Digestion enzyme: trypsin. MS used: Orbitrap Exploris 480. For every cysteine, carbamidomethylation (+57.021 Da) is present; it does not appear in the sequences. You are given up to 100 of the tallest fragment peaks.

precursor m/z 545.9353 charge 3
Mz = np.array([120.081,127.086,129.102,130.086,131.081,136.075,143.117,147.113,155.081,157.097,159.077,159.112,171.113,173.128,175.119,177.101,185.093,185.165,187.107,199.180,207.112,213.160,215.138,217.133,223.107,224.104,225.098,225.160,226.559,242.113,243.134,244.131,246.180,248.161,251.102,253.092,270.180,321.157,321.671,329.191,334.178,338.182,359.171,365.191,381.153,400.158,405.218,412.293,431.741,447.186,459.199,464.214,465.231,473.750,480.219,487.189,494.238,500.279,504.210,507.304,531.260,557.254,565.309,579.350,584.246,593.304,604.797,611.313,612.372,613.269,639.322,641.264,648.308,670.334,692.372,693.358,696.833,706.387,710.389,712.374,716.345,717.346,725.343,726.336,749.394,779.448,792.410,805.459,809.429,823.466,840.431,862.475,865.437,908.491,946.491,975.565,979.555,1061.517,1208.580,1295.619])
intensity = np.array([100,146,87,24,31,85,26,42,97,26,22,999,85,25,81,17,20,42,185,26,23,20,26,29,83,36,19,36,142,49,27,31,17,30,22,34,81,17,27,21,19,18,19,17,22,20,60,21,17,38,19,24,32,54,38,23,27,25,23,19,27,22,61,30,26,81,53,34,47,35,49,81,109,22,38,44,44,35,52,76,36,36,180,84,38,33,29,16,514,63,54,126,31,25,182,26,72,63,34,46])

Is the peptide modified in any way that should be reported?
Negative.

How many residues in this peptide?
The peptide has 14 residues.

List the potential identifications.
SVGPSFDHPFNIYR
Chance of being right: 99%

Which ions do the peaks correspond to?
immonium F = 120.081, int. GP-28 = 127.086, int. VG-28 = 129.102, immonium Y = 136.075, int. GP = 155.081, int. VG = 157.097, a2 = 159.112, y1 = 175.119, int. PS = 185.093, b2 = 187.107, int. GPS-18 = 224.104, int. DH-28 = 225.098, int. GPS = 242.113, b3 = 244.131, int. DH = 253.092, y2-17 = 321.157, y2 = 338.182, int. PFN = 359.171, int. FDH = 400.158, y6^2 = 405.218, int. PSFD = 447.186, y7-17^2 = 465.231, y7^2 = 473.750, int. SFDH = 487.189, y8^2 = 531.260, y4 = 565.309, int. PSFDH = 584.246, y9^2 = 604.797, y10^2 = 648.308, y11^2 = 696.833, y5 = 712.374, y12-18^2 = 716.345, y12^2 = 725.343, y6-17 = 792.410, y6 = 809.429, y7 = 946.491, y8 = 1061.517, y9 = 1208.580, y10 = 1295.619

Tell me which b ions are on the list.
b2 and b3.

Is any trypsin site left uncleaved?
Count: 0.

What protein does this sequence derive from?
ABC-type dipeptide transport system, periplasmic component (Ferpe_0409, H9UAK6), residues 448 to 461.

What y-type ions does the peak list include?
y1, y2, y4, y5, y6, y7, y8, y9, y10, y11 and y12.